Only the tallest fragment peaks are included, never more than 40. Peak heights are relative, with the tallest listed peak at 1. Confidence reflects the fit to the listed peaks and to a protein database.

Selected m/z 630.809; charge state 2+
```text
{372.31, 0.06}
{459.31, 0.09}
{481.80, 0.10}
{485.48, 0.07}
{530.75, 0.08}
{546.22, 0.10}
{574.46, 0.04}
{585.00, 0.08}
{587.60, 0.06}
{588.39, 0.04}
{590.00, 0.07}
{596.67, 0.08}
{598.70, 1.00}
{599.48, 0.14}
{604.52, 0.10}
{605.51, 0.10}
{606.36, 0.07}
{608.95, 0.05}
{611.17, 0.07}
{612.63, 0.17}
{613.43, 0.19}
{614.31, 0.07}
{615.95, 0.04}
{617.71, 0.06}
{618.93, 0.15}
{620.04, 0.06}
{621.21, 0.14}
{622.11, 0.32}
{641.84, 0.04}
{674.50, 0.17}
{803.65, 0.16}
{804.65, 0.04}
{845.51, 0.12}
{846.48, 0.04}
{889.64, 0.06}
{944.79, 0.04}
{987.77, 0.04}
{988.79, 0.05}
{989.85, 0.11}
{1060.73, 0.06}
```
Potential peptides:
#1 LSAGEEGASSPAGK	99%
Modifications: none | Elemental formula: C51H85N15O22 | Calculated mass: 1259.5994 Da | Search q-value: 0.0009 | Precursor neutral mass: 1259.603 Da | Residues the ladder does not order: G4-E5, G7-A8, P11-K14
Fragment matches:
```text
{372.31, 0.06} <y4>
{459.31, 0.09} <y5>
{481.80, 0.10} <unknown>
{485.48, 0.07} <unknown>
{530.75, 0.08} <unknown>
{546.22, 0.10} <y6>
{574.46, 0.04} <y13^2>
{585.00, 0.08} <unknown>
{587.60, 0.06} <b6>
{588.39, 0.04} <unknown>
{590.00, 0.07} <unknown>
{596.67, 0.08} <unknown>
{598.70, 1.00} <unknown>
{599.48, 0.14} <unknown>
{604.52, 0.10} <unknown>
{605.51, 0.10} <unknown>
{606.36, 0.07} <unknown>
{608.95, 0.05} <unknown>
{611.17, 0.07} <unknown>
{612.63, 0.17} <unknown>
{613.43, 0.19} <unknown>
{614.31, 0.07} <unknown>
{615.95, 0.04} <unknown>
{617.71, 0.06} <unknown>
{618.93, 0.15} <unknown>
{620.04, 0.06} <unknown>
{621.21, 0.14} <unknown>
{622.11, 0.32} <parent-H2O^2>
{641.84, 0.04} <unknown>
{674.50, 0.17} <y8>
{803.65, 0.16} <y9>
{804.65, 0.04} <y9 M+1>
{845.51, 0.12} <unknown>
{846.48, 0.04} <unknown>
{889.64, 0.06} <b10>
{944.79, 0.04} <unknown>
{987.77, 0.04} <unknown>
{988.79, 0.05} <unknown>
{989.85, 0.11} <y11>
{1060.73, 0.06} <y12>
```

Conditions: The sample comes from Selaginella moellendorffii. The sample: run type: fraction series; material: green tissue; extract: native protein extract, size exclusion chromatography; fraction: SEC fraction 12. Protease: trypsin. Instrument for these spectra: Orbitrap Fusion Lumos. Fragment masses are of low resolution, good to about 0.5 m/z.